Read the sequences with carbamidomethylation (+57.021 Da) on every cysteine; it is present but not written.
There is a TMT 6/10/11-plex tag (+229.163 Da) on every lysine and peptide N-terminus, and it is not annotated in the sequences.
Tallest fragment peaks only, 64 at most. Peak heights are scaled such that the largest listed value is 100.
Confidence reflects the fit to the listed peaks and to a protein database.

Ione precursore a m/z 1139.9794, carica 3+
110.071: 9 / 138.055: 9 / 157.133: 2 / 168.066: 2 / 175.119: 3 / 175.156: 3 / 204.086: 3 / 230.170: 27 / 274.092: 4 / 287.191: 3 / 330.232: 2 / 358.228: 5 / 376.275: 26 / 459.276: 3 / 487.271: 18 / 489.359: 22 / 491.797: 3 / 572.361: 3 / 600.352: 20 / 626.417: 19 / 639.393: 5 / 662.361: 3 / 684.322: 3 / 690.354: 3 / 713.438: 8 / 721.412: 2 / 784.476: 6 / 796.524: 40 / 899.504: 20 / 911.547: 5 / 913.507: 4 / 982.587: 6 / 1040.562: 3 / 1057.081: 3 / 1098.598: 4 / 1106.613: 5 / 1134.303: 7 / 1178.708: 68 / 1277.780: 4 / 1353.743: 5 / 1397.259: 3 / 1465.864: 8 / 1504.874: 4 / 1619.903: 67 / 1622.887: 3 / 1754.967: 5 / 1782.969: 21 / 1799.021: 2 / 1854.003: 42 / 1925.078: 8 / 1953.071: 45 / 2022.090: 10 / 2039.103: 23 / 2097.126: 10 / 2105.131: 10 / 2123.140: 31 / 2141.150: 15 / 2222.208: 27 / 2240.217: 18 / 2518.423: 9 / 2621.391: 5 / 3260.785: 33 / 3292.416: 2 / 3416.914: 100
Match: GAEILADTFKDYAVSTVPVADGLHLK
Certainty: near certain, 99%
Modifications: only the fixed ones; Elemental formula: C148[13C]12H256N33[15N]3O45; Precursor mass error: -0.0 ppm; Backbone bonds with an ion: 20 of 25; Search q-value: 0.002; Protein: N(G),N(G)-dimethylarginine dimethylaminohydrolase 1 (DDAH1, O94760); Residues: 150-175; Precursor neutral mass: 3416.916 Da; Residues whose order the peaks leave open: T8-K10, S15-T16, P18-V19, G22-L23
Matched peaks: {"110.071": "imm. H", "230.170": "intact tag", "287.191": "b1", "330.232": "a2", "358.228": "b2", "376.275": "y1", "459.276": "a3", "487.271": "b3", "489.359": "y2", "491.797": "y7²⁺", "572.361": "a4", "600.352": "b4", "626.417": "y3", "639.393": "y10²⁺", "713.438": "b5", "721.412": "internal-DTFK", "784.476": "b6", "796.524": "y5", "899.504": "b7", "911.547": "y6", "982.587": "y7", "1134.303": "precursor-NH3³⁺", "1178.708": "y9", "1277.780": "y10", "1465.864": "y12", "1504.874": "b10", "1619.903": "b11", "1754.967": "a12", "1782.969": "b12", "1799.021": "y15", "1854.003": "b13", "1925.078": "a14", "1953.071": "b14", "2022.090": "b15-H2O", "2123.140": "b16-H2O", "2141.150": "b16", "2222.208": "b17-H2O", "2240.217": "b17"}

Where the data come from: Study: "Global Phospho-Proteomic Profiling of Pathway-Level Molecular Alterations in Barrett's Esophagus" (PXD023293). The sample is from Homo sapiens. Sample details: material: esophageal biopsy; multiplexed: Barrett's esophagus, paired adjacent normal and non-Barrett's control biopsies. The enzyme used for digestion was trypsin. These spectra were measured on Q Exactive HF-X. Multiply charged fragments may be listed at their singly charged m/z, since the data were charge-deconvoluted.